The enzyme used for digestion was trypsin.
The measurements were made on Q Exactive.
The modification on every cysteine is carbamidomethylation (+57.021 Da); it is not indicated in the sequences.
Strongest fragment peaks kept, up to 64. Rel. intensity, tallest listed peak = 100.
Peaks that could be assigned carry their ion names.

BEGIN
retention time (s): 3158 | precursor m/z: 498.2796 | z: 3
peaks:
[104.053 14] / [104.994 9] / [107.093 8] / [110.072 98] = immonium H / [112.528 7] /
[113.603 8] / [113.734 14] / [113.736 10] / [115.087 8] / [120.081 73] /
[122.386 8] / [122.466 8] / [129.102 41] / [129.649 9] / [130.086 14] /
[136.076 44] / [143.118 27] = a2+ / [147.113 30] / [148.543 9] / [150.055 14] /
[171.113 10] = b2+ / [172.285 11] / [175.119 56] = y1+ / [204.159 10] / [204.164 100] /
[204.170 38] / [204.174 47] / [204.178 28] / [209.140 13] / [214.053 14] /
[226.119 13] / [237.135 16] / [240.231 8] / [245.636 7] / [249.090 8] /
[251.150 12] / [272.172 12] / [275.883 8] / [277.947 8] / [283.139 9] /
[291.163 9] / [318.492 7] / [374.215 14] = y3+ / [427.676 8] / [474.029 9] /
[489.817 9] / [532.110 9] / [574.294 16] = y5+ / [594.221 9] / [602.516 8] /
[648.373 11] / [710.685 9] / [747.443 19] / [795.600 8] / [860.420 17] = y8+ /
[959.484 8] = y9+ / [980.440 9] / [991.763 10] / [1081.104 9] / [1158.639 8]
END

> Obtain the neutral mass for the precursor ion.
That works out to 1491.817 Da: (m/z − 1.00728) × 3.

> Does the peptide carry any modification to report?
None.

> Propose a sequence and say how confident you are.
1. LGLIHVNATAEQAR, 0.99

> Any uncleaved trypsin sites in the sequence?
No.

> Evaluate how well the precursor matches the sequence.
The deviation from the calculated m/z of 498.2792 is +0.8 ppm.